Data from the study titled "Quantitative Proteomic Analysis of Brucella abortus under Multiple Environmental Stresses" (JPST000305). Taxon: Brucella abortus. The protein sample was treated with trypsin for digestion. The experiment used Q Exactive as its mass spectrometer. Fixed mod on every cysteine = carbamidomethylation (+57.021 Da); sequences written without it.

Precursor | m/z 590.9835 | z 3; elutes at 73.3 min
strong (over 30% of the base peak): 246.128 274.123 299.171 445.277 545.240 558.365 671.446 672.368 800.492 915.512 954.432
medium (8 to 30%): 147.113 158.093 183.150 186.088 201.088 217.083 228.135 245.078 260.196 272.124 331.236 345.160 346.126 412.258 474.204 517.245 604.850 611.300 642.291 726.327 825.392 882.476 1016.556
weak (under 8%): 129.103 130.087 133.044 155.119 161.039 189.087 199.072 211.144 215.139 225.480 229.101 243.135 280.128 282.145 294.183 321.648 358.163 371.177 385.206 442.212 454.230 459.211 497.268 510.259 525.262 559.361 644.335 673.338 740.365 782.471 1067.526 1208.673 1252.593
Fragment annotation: 147.113 (y1); 260.196 (y2); 331.236 (y3); 445.277 (y4); 558.365 (y5); 671.446 (y6); 800.492 (y7); 915.512 (y8); 1016.556 (y9); 274.123 (b2); 345.160 (b3); 474.204 (b4); 545.240 (b5); 642.291 (b6); 129.103 (y1-18); 130.087 (y1-17); 782.471 (y7-18); 1208.673 (y11-18); 604.850 (y11-18^2); 133.044 (a1); 246.128 (a2); 517.245 (a5); 158.093 (internal NA-28); 183.150 (internal PL-28); 186.088 (internal NA); 189.087 (internal TD-28); 199.072 (internal TD-18); 201.088 (internal AE); 211.144 (internal PL); 215.139 (internal LT); 217.083 (internal TD); 228.135 (internal IN); 243.135 (internal EL); 245.078 (internal DE); 272.124 (internal AEA); 299.171 (internal INA); 346.126 (internal TDE); 358.163 (internal DEL); 385.206 (internal IAEA); 412.258 (internal LINA); 459.211 (internal LTDE)
Sequence: CIAEAPLTDELINALK
Match probability: 99%
Mods: only the fixed ones
Formula: C77H131N19O26S
Monoisotopic mass: 1769.9233 Da
Matched intensity: 77%
Measured neutral mass: 1769.929 Da
Order not fixed by the main ion series: C1-I2